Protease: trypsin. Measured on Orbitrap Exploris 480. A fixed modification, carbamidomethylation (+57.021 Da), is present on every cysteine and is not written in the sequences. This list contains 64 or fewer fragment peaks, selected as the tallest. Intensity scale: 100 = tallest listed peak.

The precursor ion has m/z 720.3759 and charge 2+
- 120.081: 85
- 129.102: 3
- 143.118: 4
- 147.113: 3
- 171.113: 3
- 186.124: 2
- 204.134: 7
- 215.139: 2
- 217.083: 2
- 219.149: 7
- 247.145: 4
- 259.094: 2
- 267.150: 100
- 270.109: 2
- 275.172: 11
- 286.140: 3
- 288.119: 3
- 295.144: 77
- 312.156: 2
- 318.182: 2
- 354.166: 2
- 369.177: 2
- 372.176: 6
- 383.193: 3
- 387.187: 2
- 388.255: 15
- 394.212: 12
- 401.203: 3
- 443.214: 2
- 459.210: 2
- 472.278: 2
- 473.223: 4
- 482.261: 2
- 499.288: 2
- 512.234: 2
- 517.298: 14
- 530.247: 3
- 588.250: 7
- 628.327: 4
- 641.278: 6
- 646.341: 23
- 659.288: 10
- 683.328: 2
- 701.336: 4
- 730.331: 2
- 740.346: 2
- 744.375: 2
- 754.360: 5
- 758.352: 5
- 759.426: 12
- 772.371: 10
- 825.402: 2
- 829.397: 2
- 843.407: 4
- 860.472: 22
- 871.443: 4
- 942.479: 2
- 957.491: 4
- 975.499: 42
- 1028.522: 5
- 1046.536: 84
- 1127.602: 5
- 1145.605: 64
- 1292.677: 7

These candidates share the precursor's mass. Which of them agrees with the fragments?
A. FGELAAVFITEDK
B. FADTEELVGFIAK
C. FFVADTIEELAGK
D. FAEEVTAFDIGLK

Answer: C
b and y ion matches: 2 for A, 2 for B, 14 for C and 2 for D.

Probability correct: 99%
Annotation:
ion	m/z
y1	147.113
y2	204.134
y3	275.172
y4	388.255
y5	517.298
y6	646.341
y7	759.426
y8	860.472
y9	975.499
y10	1046.536
y11	1145.605
y12	1292.677
b2	295.144
b3	394.212
y1-H2O	129.102
y2-H2O	186.124
y5-H2O	499.288
y6-H2O	628.327
y9-H2O	957.491
y10-H2O	1028.522
y11-H2O	1127.602
a2	267.150
int VA-CO	143.118
int VA	171.113
int TI	215.139
int DT	217.083
int FV-CO	219.149
int FV	247.145
int EE	259.094
int ADT-H2O	270.109
int VAD	286.140
int ADT	288.119
int FVA	318.182
int IEE-H2O	354.166
int IEE	372.176
int VADT	387.187
int ADTI	401.203
int EELA	443.214
int DTIE	459.210
int TIEE	473.223
F immonium	120.081